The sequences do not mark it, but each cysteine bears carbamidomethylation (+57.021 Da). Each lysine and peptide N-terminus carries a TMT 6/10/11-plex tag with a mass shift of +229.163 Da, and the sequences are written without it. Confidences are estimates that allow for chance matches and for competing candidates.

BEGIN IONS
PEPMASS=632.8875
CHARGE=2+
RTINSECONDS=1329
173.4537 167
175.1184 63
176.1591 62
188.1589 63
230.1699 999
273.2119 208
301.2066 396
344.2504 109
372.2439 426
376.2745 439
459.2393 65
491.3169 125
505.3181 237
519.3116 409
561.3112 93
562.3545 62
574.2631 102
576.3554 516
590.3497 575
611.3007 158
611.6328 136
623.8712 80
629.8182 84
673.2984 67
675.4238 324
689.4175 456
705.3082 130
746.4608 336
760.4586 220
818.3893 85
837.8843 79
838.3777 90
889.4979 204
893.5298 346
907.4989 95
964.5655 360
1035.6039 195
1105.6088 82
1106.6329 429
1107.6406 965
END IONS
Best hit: AAFAVAEK
Estimated confidence: 99%
Modified residues: only the fixed ones; Calculated monoisotopic mass: 1263.7593 Da; Explained intensity: 67%; Backbone bonds with an ion: 7 of 7; Order not shown by the fragments: none
Annotation:
376.2745,y1
505.3181,y2
576.3554,y3
675.4238,y4
746.4608,y5
893.5298,y6
964.5655,y7
301.2066,b1
372.2439,b2
519.3116,b3
590.3497,b4
689.4175,b5
760.4586,b6
889.4979,b7
273.2119,a1
344.2504,a2
491.3169,a3
562.3545,a4
230.1699,whole tag

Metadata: The sample material stems from Arabidopsis thaliana. The sample: material: seedling. The digest was prepared with trypsin. Spectra from Q Exactive, fragmentation method HCD.